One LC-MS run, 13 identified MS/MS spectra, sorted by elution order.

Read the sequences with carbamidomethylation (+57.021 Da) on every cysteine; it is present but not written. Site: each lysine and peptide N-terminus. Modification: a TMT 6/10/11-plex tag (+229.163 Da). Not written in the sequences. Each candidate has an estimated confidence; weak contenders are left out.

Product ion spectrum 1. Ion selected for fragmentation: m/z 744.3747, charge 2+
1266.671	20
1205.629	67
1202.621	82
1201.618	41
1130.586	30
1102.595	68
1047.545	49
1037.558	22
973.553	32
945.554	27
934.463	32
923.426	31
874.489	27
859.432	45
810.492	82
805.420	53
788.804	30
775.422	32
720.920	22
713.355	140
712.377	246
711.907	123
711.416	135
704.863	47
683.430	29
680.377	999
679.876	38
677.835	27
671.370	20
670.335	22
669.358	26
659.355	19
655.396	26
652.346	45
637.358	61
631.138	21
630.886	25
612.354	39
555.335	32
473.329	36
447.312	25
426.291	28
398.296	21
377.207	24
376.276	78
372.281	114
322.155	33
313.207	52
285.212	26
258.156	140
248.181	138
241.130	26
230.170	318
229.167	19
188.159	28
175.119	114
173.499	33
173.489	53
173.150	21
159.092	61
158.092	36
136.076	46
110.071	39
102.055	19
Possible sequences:
* M[+15.9949]IEGVVYEM[+15.9949]R: 90%
Matched intensity: 33%
Annotation: [(175.119, "y(1)"), (322.155, "y(2)"), (377.207, "b(1)"), (775.422, "b(5)"), (874.489, "b(6)"), (1037.558, "b(7)"), (158.092, "y(1)-NH3"), (258.156, "y(2)-CH4SO"), (805.420, "y(7)-CH4SO"), (934.463, "y(8)-CH4SO"), (1047.545, "y(9)-CH4SO"), (426.291, "b(2)-CH4SO"), (555.335, "b(3)-CH4SO"), (612.354, "b(4)-CH4SO"), (810.492, "b(6)-CH4SO"), (973.553, "b(7)-CH4SO"), (1102.595, "b(8)-CH4SO"), (712.377, "precursor-CH4SO^2"), (102.055, "Imm-E"), (136.076, "Imm-Y"), (230.170, "whole tag")]

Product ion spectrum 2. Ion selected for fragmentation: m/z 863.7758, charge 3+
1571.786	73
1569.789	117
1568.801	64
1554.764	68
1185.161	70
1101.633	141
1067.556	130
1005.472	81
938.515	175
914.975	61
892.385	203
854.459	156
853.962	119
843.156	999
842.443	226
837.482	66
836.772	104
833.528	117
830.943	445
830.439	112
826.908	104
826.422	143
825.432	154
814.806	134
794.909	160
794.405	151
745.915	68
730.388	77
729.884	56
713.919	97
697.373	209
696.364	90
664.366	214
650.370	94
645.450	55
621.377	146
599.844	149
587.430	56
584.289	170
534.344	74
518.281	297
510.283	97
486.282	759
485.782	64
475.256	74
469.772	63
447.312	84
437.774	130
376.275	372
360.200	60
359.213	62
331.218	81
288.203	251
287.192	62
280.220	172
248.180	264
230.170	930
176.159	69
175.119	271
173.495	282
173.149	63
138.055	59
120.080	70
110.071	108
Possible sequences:
* KM[+15.9949]EGDLNEMEIQLSHANR: 98%
Matched intensity: 28%
Annotation: [(175.119, "y(1)"), (360.200, "y(3)"), (584.289, "y(5)"), (697.373, "y(6)"), (825.432, "y(7)"), (938.515, "y(8)"), (1067.556, "y(9)"), (1554.764, "y(13)"), (587.430, "b(1)"), (518.281, "b(5)^2"), (696.364, "b(8)^2"), (842.443, "precursor-CH4SO^3"), (110.071, "Imm-H"), (230.170, "whole tag")]

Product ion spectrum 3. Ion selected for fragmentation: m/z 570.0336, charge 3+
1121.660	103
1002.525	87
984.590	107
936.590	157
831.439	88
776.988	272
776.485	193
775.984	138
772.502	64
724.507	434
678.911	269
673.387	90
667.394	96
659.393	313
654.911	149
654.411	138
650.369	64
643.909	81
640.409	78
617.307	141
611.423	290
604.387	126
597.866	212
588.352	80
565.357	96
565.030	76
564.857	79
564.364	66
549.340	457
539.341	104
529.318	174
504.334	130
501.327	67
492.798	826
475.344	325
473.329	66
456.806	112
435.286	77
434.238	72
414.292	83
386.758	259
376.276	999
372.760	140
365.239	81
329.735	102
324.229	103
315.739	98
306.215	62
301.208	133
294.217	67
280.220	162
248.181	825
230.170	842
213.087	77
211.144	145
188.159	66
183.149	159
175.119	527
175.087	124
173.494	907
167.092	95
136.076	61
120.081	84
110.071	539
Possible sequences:
* KANPDLPILIR: 99%
Matched intensity: 38%
Annotation: [(175.119, "y(1)"), (611.423, "y(5)"), (306.215, "y(5)^2"), (724.507, "y(6)"), (936.590, "y(8)"), (1121.660, "y(10)"), (294.217, "b(1)^2"), (329.735, "b(2)^2"), (772.502, "b(3)"), (386.758, "b(3)^2"), (435.286, "b(4)^2"), (984.590, "b(5)"), (492.798, "b(5)^2"), (549.340, "b(6)^2"), (597.866, "b(7)^2"), (654.411, "b(8)^2"), (564.364, "precursor-NH3^3"), (324.229, "int(LPI)"), (230.170, "whole tag"), (654.911, "b(8)^2 isotope")]

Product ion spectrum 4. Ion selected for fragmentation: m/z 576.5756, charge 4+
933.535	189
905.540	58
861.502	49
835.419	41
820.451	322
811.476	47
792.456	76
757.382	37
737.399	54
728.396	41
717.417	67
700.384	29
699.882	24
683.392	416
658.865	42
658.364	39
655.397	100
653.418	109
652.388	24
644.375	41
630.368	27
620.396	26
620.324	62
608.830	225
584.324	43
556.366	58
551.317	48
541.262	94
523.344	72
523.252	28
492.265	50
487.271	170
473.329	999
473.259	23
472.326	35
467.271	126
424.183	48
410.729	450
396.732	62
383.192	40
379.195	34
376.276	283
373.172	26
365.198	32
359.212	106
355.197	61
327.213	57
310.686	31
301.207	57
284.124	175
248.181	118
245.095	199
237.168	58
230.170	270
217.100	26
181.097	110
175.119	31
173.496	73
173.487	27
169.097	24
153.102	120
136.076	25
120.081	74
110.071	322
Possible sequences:
* AGEPVHIPADVTGLPM[+15.9949]PK: 99%
Matched intensity: 80%
Annotation: [(376.276, "y(1)"), (473.329, "y(2)"), (237.168, "y(2)^2"), (310.686, "y(3)^2"), (717.417, "y(4)"), (359.212, "y(4)^2"), (301.207, "b(1)"), (487.271, "b(3)"), (584.324, "b(4)"), (683.392, "b(5)"), (820.451, "b(6)"), (410.729, "b(6)^2"), (933.535, "b(7)"), (467.271, "b(7)^2"), (551.317, "b(9)^2"), (608.830, "b(10)^2"), (658.364, "b(11)^2"), (737.399, "b(13)^2"), (556.366, "y(3)-CH4SO"), (653.418, "y(4)-CH4SO"), (700.384, "y(4)-NH3"), (327.213, "y(4)-CH4SO^2"), (699.882, "b(12)-H2O^2"), (728.396, "b(13)-H2O^2"), (655.397, "a(5)"), (792.456, "a(6)"), (905.540, "a(7)"), (169.097, "int(PA)"), (217.100, "int(PM[+15.9949]-CO)"), (245.095, "int(PM[+15.9949])"), (284.124, "int(GEP)"), (373.172, "int(DVTG)"), (383.192, "int(GEPV)"), (541.262, "int(PADVTG)"), (110.071, "Imm-H"), (230.170, "whole tag"), (658.865, "b(11)^2 isotope")]

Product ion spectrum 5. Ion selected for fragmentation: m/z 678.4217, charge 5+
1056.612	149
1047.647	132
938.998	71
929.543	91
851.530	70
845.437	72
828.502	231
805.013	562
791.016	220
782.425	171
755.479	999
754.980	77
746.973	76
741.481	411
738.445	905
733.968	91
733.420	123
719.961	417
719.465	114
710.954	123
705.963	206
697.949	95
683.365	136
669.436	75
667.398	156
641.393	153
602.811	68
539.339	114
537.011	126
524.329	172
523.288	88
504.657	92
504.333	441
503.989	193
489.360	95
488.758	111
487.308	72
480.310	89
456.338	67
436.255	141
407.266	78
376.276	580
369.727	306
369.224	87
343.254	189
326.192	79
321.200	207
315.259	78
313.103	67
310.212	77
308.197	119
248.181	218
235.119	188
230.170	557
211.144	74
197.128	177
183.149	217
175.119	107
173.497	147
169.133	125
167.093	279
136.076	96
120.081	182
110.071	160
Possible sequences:
* SKRPIPISTAVPPIQSPLPVIPHQK: 90%
Matched intensity: 63%
Annotation: [(376.276, "y(1)"), (504.333, "y(2)"), (641.393, "y(3)"), (321.200, "y(3)^2"), (738.445, "y(4)"), (369.727, "y(4)^2"), (851.530, "y(5)"), (1047.647, "y(7)"), (524.329, "y(7)^2"), (669.436, "b(8)^2"), (719.961, "b(9)^2"), (480.310, "b(9)^3"), (755.479, "b(10)^2"), (503.989, "b(10)^3"), (805.013, "b(11)^2"), (537.011, "b(11)^3"), (487.308, "y(2)-NH3"), (710.954, "b(9)-H2O^2"), (746.973, "b(10)-NH3^2"), (169.133, "int(VP-CO)"), (183.149, "int(PI-CO)"), (197.128, "int(VP)"), (211.144, "int(PI)"), (235.119, "int(PH)"), (308.197, "int(PIP)"), (310.212, "int(LPV)"), (407.266, "int(VPPI)"), (436.255, "int(PPIQ)"), (523.288, "int(PPIQS)"), (110.071, "Imm-H"), (230.170, "whole tag")]

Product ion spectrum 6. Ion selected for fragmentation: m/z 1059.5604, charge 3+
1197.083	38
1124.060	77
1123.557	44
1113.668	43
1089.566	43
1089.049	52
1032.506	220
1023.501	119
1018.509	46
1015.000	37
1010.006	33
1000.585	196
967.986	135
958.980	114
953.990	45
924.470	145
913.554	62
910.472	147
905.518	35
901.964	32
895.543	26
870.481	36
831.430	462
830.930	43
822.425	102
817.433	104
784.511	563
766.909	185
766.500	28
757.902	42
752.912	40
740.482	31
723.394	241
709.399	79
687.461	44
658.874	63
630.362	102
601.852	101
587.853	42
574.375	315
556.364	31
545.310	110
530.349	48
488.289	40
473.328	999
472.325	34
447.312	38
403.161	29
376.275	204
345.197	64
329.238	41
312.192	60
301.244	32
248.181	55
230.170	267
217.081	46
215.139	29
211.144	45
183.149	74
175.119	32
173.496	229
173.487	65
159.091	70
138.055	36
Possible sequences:
* VKCENLGGESEWSEISEPITPK: 99%
Matched intensity: 80%
Annotation: [(376.275, "y(1)"), (473.328, "y(2)"), (574.375, "y(3)"), (687.461, "y(4)"), (784.511, "y(5)"), (913.554, "y(6)"), (1000.585, "y(7)"), (1113.668, "y(8)"), (329.238, "b(1)"), (488.289, "b(4)^2"), (545.310, "b(5)^2"), (601.852, "b(6)^2"), (630.362, "b(7)^2"), (658.874, "b(8)^2"), (723.394, "b(9)^2"), (766.909, "b(10)^2"), (831.430, "b(11)^2"), (924.470, "b(12)^2"), (967.986, "b(13)^2"), (1032.506, "b(14)^2"), (1089.049, "b(15)^2"), (1197.083, "b(17)^2"), (556.364, "y(3)-H2O"), (766.500, "y(5)-H2O"), (895.543, "y(6)-H2O"), (757.902, "b(10)-H2O^2"), (822.425, "b(11)-H2O^2"), (958.980, "b(13)-H2O^2"), (1023.501, "b(14)-H2O^2"), (1123.557, "b(16)-H2O^2"), (1124.060, "b(16)-NH3^2"), (301.244, "a(1)"), (183.149, "int(PI-CO)"), (211.144, "int(PI)"), (215.139, "int(IT)"), (217.081, "int(ES)"), (312.192, "int(PIT)"), (403.161, "int(SEW)"), (159.091, "Imm-W"), (230.170, "whole tag")]

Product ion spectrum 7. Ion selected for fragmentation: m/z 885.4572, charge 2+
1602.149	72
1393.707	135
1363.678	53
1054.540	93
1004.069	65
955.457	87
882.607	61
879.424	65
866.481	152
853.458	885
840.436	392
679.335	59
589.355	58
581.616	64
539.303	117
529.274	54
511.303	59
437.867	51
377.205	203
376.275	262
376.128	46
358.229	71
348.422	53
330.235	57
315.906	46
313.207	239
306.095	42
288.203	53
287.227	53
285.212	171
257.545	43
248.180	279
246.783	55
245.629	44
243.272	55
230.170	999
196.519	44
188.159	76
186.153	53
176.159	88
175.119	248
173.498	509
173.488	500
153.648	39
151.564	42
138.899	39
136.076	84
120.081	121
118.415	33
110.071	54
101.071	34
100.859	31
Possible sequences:
* M[+15.9949]PELVDFQQYVR: 90%
Matched intensity: 49%
Source protein: Long-chain-fatty-acid--CoA ligase (ACSL1, A0A0B8S0C6)
Annotation: [(175.119, "y(1)"), (840.436, "y(6)"), (955.457, "y(7)"), (1054.540, "y(8)"), (1393.707, "y(11)"), (377.205, "b(1)"), (539.303, "b(3)-CH4SO"), (866.481, "b(6)-CH4SO"), (853.458, "precursor-CH4SO^2"), (101.071, "Imm-Q"), (120.081, "Imm-F"), (136.076, "Imm-Y"), (230.170, "whole tag")]

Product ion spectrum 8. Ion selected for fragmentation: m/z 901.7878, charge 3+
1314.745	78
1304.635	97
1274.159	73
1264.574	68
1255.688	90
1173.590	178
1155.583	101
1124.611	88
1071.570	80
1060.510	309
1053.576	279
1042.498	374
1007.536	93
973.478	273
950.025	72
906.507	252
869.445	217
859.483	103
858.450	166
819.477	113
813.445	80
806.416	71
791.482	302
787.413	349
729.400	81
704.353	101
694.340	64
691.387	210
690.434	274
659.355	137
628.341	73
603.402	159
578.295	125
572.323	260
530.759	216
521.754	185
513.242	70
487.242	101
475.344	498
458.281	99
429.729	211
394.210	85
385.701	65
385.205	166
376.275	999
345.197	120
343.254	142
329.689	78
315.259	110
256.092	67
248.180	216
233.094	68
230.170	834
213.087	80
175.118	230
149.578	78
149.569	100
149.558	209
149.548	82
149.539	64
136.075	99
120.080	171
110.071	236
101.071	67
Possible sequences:
* DLNSQADSLMTSSAFDTSQVK: 99%
Matched intensity: 58%
Source protein: Spectrin alpha chain, non-erythrocytic 1 (SPTAN1, A0A0B8RZ36)
Annotation: [(376.275, "y(1)"), (475.344, "y(2)"), (603.402, "y(3)"), (690.434, "y(4)"), (791.482, "y(5)"), (906.507, "y(6)"), (1053.576, "y(7)"), (1124.611, "y(8)"), (345.197, "b(1)"), (458.281, "b(2)"), (572.323, "b(3)"), (659.355, "b(4)"), (787.413, "b(5)"), (858.450, "b(6)"), (973.478, "b(7)"), (1060.510, "b(8)"), (1173.590, "b(9)"), (1304.635, "b(10)"), (1042.498, "b(8)-H2O"), (1155.583, "b(9)-H2O"), (233.094, "int(MT)"), (101.071, "Imm-Q"), (120.080, "Imm-F"), (230.170, "whole tag")]

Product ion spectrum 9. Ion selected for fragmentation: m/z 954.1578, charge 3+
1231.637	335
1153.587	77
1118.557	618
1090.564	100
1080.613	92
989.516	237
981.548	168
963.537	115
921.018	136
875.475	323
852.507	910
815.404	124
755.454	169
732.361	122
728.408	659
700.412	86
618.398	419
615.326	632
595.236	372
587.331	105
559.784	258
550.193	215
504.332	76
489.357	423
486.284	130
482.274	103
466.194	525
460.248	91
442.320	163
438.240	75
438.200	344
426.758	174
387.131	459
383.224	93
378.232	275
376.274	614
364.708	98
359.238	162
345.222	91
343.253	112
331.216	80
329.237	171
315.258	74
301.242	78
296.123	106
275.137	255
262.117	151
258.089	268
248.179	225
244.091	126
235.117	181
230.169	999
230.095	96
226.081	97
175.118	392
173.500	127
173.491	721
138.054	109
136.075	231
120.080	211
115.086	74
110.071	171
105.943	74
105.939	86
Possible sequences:
* GAQEIFNELPCEYVEPHELK: 99%
Matched intensity: 65%
Annotation: [(376.274, "y(1)"), (489.357, "y(2)"), (618.398, "y(3)"), (755.454, "y(4)"), (378.232, "y(4)^2"), (852.507, "y(5)"), (426.758, "y(5)^2"), (981.548, "y(6)"), (1080.613, "y(7)"), (815.404, "y(11)^2"), (486.284, "b(3)"), (615.326, "b(4)"), (728.408, "b(5)"), (875.475, "b(6)"), (989.516, "b(7)"), (1118.557, "b(8)"), (1231.637, "b(9)"), (963.537, "y(6)-H2O"), (482.274, "y(6)-H2O^2"), (587.331, "a(4)"), (700.412, "a(5)"), (1090.564, "a(8)"), (226.081, "int(NE-H2O)"), (230.095, "int(PC-CO)"), (235.117, "int(PH)"), (244.091, "int(NE)"), (258.089, "int(PC)"), (262.117, "int(FN)"), (387.131, "int(PCE)"), (550.193, "int(PCEY)"), (110.071, "Imm-H"), (120.080, "Imm-F"), (136.075, "Imm-Y"), (230.169, "whole tag")]

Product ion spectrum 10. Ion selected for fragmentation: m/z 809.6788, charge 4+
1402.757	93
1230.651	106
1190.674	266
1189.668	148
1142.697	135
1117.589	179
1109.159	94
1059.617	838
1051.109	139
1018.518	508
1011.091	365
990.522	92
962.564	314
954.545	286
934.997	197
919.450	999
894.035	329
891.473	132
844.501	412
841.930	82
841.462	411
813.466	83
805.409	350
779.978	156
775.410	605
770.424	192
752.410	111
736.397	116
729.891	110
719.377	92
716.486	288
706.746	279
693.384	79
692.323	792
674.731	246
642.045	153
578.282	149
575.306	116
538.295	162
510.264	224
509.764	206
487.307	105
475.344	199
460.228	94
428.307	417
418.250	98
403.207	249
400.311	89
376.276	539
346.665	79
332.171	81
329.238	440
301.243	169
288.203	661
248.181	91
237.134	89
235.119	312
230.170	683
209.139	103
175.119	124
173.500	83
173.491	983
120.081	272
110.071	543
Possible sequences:
* VTGPEGALFEHSVETPLVRPDPFQDLR: 90%
Matched intensity: 30%
Annotation: [(175.119, "y(1)"), (288.203, "y(2)"), (775.410, "y(6)"), (891.473, "y(15)^2"), (934.997, "y(16)^2"), (329.238, "b(1)"), (487.307, "b(3)"), (770.424, "b(6)"), (841.462, "b(7)"), (954.545, "b(8)"), (1230.651, "b(10)"), (841.930, "b(14)^2"), (752.410, "b(6)-H2O"), (301.243, "a(1)"), (813.466, "a(7)"), (110.071, "Imm-H"), (120.081, "Imm-F"), (230.170, "whole tag")]
Looks chimeric with: TSCNLNVVPPHVEFLRPLTDLQVK (4+), giving y(1) 376.276, b(2) 418.250, y(2) 475.344, b(3) 578.282, b(4) 692.323, y(4) 716.486, b(5) 805.409, b(6) 919.450, b(7) 1018.518, b(8) 1117.589, y(8) 1142.697

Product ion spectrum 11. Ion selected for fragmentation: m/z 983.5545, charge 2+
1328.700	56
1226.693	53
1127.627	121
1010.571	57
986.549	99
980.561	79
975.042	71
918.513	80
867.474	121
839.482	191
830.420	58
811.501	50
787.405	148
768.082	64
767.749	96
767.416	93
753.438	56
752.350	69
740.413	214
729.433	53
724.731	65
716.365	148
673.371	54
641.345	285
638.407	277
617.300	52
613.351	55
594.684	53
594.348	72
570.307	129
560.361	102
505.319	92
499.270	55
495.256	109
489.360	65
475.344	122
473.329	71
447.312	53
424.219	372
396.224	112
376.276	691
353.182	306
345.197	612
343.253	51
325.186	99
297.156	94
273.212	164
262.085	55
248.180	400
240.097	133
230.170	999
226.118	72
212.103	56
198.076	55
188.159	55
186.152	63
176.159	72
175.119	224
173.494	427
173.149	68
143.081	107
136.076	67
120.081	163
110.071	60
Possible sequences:
* DPGAAVVFINDYVK: 99%
Matched intensity: 52%
Source protein: Serpin A3-8 (LOC396685, A0A8D1BH12)
Annotation: [(376.276, "y(1)"), (475.344, "y(2)"), (638.407, "y(3)"), (753.438, "y(4)"), (867.474, "y(5)"), (980.561, "y(6)"), (1127.627, "y(7)"), (1226.693, "y(8)"), (345.197, "b(1)"), (499.270, "b(3)"), (570.307, "b(4)"), (641.345, "b(5)"), (740.413, "b(6)"), (839.482, "b(7)"), (986.549, "b(8)"), (1328.700, "b(11)"), (613.351, "a(5)"), (975.042, "precursor-NH3^2"), (226.118, "int(PGA)"), (297.156, "int(PGAA)"), (396.224, "int(PGAAV)"), (120.081, "Imm-F"), (136.076, "Imm-Y"), (230.170, "whole tag")]

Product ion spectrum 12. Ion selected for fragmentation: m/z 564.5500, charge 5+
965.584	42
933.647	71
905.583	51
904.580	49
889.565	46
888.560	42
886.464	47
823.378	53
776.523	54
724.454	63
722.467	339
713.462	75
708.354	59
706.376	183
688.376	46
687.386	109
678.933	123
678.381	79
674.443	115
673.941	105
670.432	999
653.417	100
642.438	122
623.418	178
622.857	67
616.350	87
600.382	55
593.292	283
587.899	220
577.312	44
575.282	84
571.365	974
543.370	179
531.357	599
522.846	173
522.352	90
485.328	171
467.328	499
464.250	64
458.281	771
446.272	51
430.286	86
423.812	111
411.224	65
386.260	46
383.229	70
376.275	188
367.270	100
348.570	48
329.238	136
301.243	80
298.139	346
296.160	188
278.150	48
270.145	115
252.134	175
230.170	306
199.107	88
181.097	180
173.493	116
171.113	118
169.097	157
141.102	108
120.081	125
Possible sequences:
* VELVPPTPAEIPTAIQSLKK: 99%
Matched intensity: 81%
Annotation: [(376.275, "y(1)"), (367.270, "y(2)^2"), (423.812, "y(3)^2"), (933.647, "y(4)"), (467.328, "y(4)^2"), (531.357, "y(5)^2"), (587.899, "y(6)^2"), (623.418, "y(7)^2"), (673.941, "y(8)^2"), (722.467, "y(9)^2"), (329.238, "b(1)"), (458.281, "b(2)"), (571.365, "b(3)"), (670.432, "b(4)"), (965.584, "b(7)"), (522.352, "y(5)-H2O^2"), (522.846, "y(5)-NH3^2"), (713.462, "y(9)-H2O^2"), (301.243, "a(1)"), (430.286, "a(2)"), (543.370, "a(3)"), (642.438, "a(4)"), (141.102, "int(PA-CO)"), (169.097, "int(PA)"), (171.113, "int(PT-CO)"), (181.097, "int(PT-H2O)"), (199.107, "int(PT)"), (252.134, "int(TPA-H2O)"), (270.145, "int(TPA)"), (278.150, "int(PPT-H2O)"), (296.160, "int(PPT)"), (298.139, "int(PAE)"), (383.229, "int(IPTA)"), (411.224, "int(PAEI)"), (464.250, "int(PPTPA)"), (593.292, "int(PPTPAE)"), (230.170, "whole tag"), (674.443, "y(8)^2 isotope")]

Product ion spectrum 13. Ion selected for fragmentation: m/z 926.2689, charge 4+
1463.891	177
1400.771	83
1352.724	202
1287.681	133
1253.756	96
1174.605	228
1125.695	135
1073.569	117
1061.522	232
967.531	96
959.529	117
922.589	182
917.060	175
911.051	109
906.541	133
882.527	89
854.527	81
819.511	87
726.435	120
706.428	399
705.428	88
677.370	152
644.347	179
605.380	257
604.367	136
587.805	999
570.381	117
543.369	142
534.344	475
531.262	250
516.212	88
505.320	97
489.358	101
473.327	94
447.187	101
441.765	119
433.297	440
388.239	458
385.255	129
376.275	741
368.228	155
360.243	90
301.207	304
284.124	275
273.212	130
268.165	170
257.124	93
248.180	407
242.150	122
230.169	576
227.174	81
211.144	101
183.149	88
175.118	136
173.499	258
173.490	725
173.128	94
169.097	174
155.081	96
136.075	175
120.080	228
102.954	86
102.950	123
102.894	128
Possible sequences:
* FQVNNDNLLLLQQISLPAVPGEYSITATGK: 90%
Matched intensity: 39%
Annotation: [(376.275, "y(1)"), (433.297, "y(2)"), (534.344, "y(3)"), (605.380, "y(4)"), (706.428, "y(5)"), (819.511, "y(6)"), (906.541, "y(7)"), (1352.724, "y(11)"), (604.367, "b(3)"), (1061.522, "b(7)"), (1174.605, "b(8)"), (1287.681, "b(9)"), (1400.771, "b(10)"), (268.165, "int(PAV)"), (284.124, "int(PGE)"), (447.187, "int(PGEY)"), (120.080, "Imm-F"), (136.075, "Imm-Y"), (230.169, "whole tag")]
Looks chimeric with: ASPLQGVLSSLLAPLR (2+), giving y(1) 175.118, y(3) 385.255, b(2) 388.239, b(5) 726.435, b(7) 882.527, y(11) 1125.695, y(12) 1253.756, y(14) 1463.891

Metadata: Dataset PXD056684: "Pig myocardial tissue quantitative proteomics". Sample source (organism): Sus scrofa domesticus. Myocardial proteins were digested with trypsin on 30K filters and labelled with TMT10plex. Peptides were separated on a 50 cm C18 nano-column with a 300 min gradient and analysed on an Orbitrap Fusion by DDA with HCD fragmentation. The sample: strain: Large White; material: myocardial tissue. The peptides result from digestion with trypsin. These are HCD spectra acquired on Orbitrap Fusion.